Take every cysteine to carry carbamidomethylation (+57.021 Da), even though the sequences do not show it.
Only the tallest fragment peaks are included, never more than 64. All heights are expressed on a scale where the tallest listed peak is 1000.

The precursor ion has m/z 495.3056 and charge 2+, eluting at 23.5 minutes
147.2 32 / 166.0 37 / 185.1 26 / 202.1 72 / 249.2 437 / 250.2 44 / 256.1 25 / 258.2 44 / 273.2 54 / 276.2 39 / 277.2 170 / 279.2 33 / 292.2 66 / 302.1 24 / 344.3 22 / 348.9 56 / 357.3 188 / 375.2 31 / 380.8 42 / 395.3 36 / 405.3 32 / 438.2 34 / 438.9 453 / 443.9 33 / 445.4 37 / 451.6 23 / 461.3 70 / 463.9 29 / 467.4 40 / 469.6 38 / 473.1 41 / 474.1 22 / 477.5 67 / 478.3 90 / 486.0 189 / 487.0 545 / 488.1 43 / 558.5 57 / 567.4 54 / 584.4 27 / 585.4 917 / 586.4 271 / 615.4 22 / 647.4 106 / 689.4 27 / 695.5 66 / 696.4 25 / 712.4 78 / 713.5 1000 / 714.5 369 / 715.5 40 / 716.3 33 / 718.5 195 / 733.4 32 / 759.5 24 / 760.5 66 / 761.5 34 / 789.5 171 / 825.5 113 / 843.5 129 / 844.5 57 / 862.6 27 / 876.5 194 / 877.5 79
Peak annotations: y1 147.2, y2 276.2, y3 375.2, y5 585.4, y6 713.5, y7 876.5, y7++ 438.9, b2 277.2, b3 405.3, b5 615.4, b7 843.5, y2-H2O 258.2, y5-H2O 567.4, y6-H2O 695.5, b7-H2O 825.5, a2 249.2, y6++ or y3-H2O 357.3, y5 M+1 586.4, b7 M+1 844.5, y7 M+1 877.5
Peptide matches: {"IYKPIVEK": "secure"}
Modifications: none | Precursor mass error: +0.9 ppm | Share of listed intensity explained: 58% | Cleavages seen: 6 of 7 | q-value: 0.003 | Neutral mass: 988.597 Da | Termini: one end was not made by the enzyme

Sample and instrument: Recorded for this sample: run type: standard; material: synthetic tryptic peptide pool. The fragmentation method was CID, and the measurements were made on Orbitrap Fusion ETD. Fragment masses are of low resolution, good to about 0.5 m/z. Material: synthetic peptides.